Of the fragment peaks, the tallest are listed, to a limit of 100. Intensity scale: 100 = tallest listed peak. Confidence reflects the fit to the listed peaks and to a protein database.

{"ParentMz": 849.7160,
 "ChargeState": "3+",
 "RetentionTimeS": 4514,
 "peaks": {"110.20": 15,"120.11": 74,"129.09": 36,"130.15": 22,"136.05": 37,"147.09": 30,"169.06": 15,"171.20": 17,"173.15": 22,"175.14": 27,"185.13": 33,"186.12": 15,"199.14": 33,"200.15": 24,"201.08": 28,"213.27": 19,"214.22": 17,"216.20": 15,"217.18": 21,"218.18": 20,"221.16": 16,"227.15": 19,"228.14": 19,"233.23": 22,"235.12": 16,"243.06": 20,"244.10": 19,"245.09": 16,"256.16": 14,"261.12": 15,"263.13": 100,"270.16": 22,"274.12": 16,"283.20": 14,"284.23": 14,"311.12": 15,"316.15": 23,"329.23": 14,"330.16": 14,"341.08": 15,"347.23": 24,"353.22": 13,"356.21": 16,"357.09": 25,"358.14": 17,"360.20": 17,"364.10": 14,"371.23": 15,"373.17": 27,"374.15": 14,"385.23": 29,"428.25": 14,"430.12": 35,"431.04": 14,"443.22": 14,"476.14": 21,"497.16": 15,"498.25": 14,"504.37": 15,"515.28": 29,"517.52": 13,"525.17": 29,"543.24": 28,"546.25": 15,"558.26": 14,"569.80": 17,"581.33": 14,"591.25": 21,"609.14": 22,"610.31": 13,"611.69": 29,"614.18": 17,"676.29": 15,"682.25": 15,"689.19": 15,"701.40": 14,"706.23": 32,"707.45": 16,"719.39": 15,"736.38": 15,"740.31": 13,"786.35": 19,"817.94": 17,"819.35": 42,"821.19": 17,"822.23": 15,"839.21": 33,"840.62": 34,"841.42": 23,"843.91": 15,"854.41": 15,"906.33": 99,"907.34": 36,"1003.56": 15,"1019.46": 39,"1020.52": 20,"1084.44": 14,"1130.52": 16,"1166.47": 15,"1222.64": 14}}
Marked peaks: 147.09 = y1 +K, 347.23 = y3 +EA, 476.14 = y4 +E, 591.25 = y5 +D, 706.23 = y6 +D, 819.35 = y7 +I, 906.33 = y8 +S, 1019.46 = y9 +I, 1166.47 = y10 +F, 360.20 = b3 +LVM[Oxidation], 839.21 = b7, 129.09 = y1-H2O, 201.08 = y2-NH3, 330.16 = y3-NH3, 689.19 = y6-NH3, 185.13 = a2, 843.91 = precursor-H2O(3+), 120.11 = Imm-F, 907.34 = y8+i, 1020.52 = y9+i
Assignment: LVM[Oxidation]SC[Carbamidomethyl]MTPATDGTFISIDDEEAK
Match probability: 0.80
Other candidates: LVMSC[Carbamidomethyl]M[Oxidation]TPATDGTFISIDDEEAK [0.20]
Too few site-determining ions to place the modification firmly.

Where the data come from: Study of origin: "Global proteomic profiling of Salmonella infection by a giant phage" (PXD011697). Species sampled: Salmonella phage SPN3US. Digestion protease: trypsin. The spectra were recorded on Orbitrap Fusion Lumos. Fragments were measured at unit resolution, so match them within 0.5 m/z.